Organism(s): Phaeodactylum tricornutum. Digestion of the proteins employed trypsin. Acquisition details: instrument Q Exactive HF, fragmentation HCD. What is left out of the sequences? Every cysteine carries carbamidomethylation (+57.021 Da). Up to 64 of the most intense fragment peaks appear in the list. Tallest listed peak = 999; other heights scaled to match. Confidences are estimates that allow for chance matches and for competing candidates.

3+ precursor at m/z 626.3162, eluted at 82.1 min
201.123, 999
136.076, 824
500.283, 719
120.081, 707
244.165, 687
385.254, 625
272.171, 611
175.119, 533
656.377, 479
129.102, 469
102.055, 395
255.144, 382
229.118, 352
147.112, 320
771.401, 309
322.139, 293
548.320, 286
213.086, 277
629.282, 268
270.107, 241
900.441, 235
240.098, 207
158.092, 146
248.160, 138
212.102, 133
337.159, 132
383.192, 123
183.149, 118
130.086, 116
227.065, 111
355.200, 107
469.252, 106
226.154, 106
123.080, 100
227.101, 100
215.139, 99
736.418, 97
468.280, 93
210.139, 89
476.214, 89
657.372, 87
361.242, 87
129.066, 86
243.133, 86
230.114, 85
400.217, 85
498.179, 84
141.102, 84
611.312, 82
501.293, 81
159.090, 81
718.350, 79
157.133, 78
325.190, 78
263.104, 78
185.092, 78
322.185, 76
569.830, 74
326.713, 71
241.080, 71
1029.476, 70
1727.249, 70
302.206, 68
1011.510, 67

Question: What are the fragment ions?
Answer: {"175.119": "y1", "272.171": "y2", "385.254": "y3", "500.283": "y4", "656.377": "y6", "771.401": "y7", "900.441": "y8", "1029.476": "y9", "322.139": "b3", "158.092": "y1-NH3", "255.144": "y2-NH3", "102.055": "immonium E", "136.076": "immonium Y"}

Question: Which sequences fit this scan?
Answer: TGYIQTALEEDGVDIPR
Conf.: confident, 99%

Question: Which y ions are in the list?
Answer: y1, y2, y3, y4, y6, y7, y8 and y9.

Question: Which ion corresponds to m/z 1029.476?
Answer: m/z 1029.476 represents y9, namely the last 9 residues (EEDGVDIPR), charge 1+.

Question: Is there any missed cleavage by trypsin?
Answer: No missed cleavages.

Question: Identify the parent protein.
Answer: Oxidoreductase FAD/NAD(P)-binding domain-containing protein (PTTT1_LOCUS20174, A0A8J9SUX6), residues 199 to 215.